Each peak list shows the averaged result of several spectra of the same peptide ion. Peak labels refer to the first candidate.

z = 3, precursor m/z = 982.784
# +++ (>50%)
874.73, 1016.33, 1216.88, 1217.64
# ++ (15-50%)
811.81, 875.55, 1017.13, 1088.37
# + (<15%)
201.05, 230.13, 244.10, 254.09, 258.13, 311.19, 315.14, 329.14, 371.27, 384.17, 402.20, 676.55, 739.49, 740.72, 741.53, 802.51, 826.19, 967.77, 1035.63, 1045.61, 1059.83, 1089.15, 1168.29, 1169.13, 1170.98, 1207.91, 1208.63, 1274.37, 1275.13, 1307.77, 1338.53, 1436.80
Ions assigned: 201.05 [b2] | 244.10 [a3] | 254.09 [b3-H2O] | 311.19 [b4-H2O] | 329.14 [b4] | 676.55 [y15²⁺] | 739.49 [y9] | 811.81 [y25³⁺] | 826.19 [y18²⁺] | 874.73 [y19²⁺] | 967.77 [y20²⁺] | 1016.33 [y21²⁺] | 1035.63 [y13] | 1059.83 [y22²⁺] | 1088.37 [y23²⁺] | 1168.29 [y24²⁺] | 1216.88 [y25²⁺] | 1274.37 [y26²⁺]
Shortlist:
1. EAAGADPC(+57.02)GSPWPGLEC(+57.02)RPGAAPGPGGGAAR (confident, 99%)
Elemental formula: C123H188N40O41S2; Intensity explained: 65%; Bond coverage: 14 of 30

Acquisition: Material from Zea mays was analysed. MS/MS fragmentation: HCD. Low-resolution MS/MS; allow 0.5 m/z on fragment masses.